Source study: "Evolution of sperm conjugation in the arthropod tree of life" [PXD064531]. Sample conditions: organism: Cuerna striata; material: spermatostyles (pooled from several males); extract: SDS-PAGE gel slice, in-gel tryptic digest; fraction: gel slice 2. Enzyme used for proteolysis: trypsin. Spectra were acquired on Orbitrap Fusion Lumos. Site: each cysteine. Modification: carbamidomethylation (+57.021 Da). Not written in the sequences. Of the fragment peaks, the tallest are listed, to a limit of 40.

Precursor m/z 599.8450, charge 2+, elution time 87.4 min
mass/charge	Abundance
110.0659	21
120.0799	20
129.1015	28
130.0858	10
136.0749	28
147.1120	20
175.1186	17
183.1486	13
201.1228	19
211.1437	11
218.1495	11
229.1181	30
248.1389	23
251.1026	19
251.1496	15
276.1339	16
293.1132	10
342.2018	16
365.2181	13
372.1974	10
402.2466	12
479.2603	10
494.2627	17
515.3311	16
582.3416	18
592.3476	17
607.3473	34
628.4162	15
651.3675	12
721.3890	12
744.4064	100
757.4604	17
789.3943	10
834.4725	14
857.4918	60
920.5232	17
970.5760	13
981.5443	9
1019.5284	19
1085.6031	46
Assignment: IDLLHLEFAK
ID confidence: tentative, 50%
Alternative assignments: IDILHLEFAK - tentative, 50%
These differ only by I and L, which have the same mass.
Precursor neutral mass: 1197.675 Da
Ions assigned for the leading candidate: y6 744.4064, y7 857.4918, y9 1085.6031, y5 607.3473, b2 229.1181, y1-H2O 129.1015, y1 147.1120, imm F 120.0799, a2 201.1228, y4 494.2627, b5 592.3476, b3 342.2018, LH internal 251.1496, b7 834.4725, y8 970.5760, y3 365.2181, y2 218.1495, y1-NH3 130.0858, DLLH internal 479.2603, b8 981.5443